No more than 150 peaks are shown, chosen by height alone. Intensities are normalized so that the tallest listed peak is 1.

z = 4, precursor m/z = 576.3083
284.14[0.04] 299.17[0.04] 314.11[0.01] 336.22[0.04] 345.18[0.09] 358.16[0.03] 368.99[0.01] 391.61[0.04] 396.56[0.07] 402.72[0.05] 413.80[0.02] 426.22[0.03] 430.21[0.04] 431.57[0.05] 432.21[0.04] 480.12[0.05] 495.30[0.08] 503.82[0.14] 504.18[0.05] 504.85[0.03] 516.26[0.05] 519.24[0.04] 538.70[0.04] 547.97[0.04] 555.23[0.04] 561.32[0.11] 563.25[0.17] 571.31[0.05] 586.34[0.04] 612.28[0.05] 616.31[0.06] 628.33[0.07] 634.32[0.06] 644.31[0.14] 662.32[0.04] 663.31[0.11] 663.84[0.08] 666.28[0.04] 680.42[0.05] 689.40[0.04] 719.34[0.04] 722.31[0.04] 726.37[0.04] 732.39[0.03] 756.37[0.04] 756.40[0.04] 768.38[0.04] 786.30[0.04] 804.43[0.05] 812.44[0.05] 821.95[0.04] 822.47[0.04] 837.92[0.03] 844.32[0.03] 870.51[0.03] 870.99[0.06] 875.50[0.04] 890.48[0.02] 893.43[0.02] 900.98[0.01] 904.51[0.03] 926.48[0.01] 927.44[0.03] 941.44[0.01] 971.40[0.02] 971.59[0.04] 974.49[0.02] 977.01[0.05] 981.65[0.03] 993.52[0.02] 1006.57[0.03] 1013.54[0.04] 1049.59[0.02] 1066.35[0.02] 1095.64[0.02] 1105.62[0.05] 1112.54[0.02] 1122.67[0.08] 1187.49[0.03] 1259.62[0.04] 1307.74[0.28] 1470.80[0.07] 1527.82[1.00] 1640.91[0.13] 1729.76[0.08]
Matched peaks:
m/z 680.42: y6
m/z 503.82: y9^2 +IRG
m/z 1307.74: y11 +WD
m/z 1470.80: y12 +Y
m/z 1527.82: y13 +G
m/z 1640.91: y14 +L
m/z 432.21: b4
m/z 563.25: b5 +M
m/z 662.32: b6 +V
m/z 812.44: y14-NH3^2
m/z 644.31: b6-H2O
m/z 634.32: a6
Best hit: [Acetyl]-SSKSMVLGYWDIRGLAHAIR (confidence 85%)
Mass error: -0.5 ppm
Source protein: Glutathione S-transferase Mu 5 (Gstm5, P48774)

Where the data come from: Sample from Mus musculus. Recorded for this sample: material: sperm from caudal epididymis; time: 8 weeks old; multiplexed genotypes: Tmem232 knockout and wild type. The digest was prepared with trypsin. Instrument used: timsTOF Pro. Fragment peaks have been charge-reduced to 1+ wherever their charge could be determined.